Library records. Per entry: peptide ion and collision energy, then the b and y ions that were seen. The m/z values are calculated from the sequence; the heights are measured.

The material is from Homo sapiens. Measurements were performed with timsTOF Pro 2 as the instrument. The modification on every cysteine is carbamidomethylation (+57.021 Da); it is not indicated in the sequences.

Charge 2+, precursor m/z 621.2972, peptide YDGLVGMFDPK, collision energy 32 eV
244.1656, 57 y2; 279.0975, 23 b2; 336.1190, 100 b3; 359.1925, 24 y3; 449.2031, 41 b4
506.2609, 14 y4; 548.2715, 29 b5; 605.2930, 20 b6; 637.3014, 13 y5; 694.3229, 93 y6
736.3334, 17 b7; 793.3913, 80 y7; 883.4019, 16 b8; 906.4753, 28 y8; 963.4968, 98 y9
998.4288, 16 b9; 1078.5238, 54 y10

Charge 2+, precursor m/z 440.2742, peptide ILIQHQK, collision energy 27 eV
227.1754, 9 b2; 275.1714, 5 y2; 340.2595, 11 b3; 412.2303, 31 y3; 468.3181, 9 b4
540.2889, 36 y4; 605.3770, 8 b5; 653.3729, 100 y5; 733.4355, 6 b6; 766.4570, 65 y6

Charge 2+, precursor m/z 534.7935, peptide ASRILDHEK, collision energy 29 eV
276.1554, 100 y2; 315.1775, 48 b3; 428.2616, 61 b4; 541.3456, 25 b5; 641.3253, 43 y5
656.3726, 78 b6; 754.4094, 82 y6; 793.4315, 98 b7; 910.5105, 93 y7; 997.5425, 81 y8

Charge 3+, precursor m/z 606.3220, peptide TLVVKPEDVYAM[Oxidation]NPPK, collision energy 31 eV
244.1656, 15 y2; 314.2074, 18 b3; 341.2183, 50 y3; 413.2758, 23 b4; 418.7022, 30 y7++
455.2613, 22 y4; 541.3708, 19 b5; 638.7975, 43 y11++; 673.3338, 31 y6; 702.8450, 41 y12++
752.3792, 13 y13++; 787.4001, 21 b14++; 801.9135, 100 y14++; 836.3971, 27 y7; 858.4554, 45 y15++
882.4931, 57 b8; 981.5615, 15 b9; 1276.5878, 25 y11; 1404.6827, 42 y12

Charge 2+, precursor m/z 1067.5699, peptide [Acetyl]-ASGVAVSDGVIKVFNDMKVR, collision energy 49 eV
258.1085, 35 b3; 274.1874, 100 y2; 357.1768, 26 b4; 402.2823, 24 y3; 428.2140, 53 b5
527.2824, 34 b6; 533.3228, 54 y4; 614.3144, 35 b7; 762.3927, 43 y6; 885.4312, 46 b10
909.4611, 10 y7; 1008.5295, 48 y8; 1136.6245, 59 y9; 1225.6787, 40 b13; 1372.7471, 100 b14

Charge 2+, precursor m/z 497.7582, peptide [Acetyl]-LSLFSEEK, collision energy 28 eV
243.1339, 15 b2; 276.1554, 35 y2; 356.2180, 15 b3; 590.3184, 6 b5; 639.2985, 67 y5
752.3825, 100 y6

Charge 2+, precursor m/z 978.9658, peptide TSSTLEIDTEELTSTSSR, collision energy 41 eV
276.1190, 92 b3; 349.1830, 34 y3; 450.2307, 28 y4; 490.2508, 43 b5; 537.2627, 90 y5
638.3104, 52 y6; 732.3774, 83 b7; 751.3945, 100 y7; 847.4044, 24 b8; 880.4371, 13 y8
948.4520, 25 b9; 1009.4796, 42 y9; 1110.5273, 34 y10; 1225.5543, 36 y11; 1338.6383, 16 y12

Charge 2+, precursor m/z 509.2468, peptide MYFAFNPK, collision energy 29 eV
244.1656, 35 y2; 295.1111, 25 b2; 358.2085, 23 y3; 442.1795, 26 b3; 505.2769, 22 y4
576.3140, 100 y5; 723.3824, 90 y6; 886.4457, 51 y7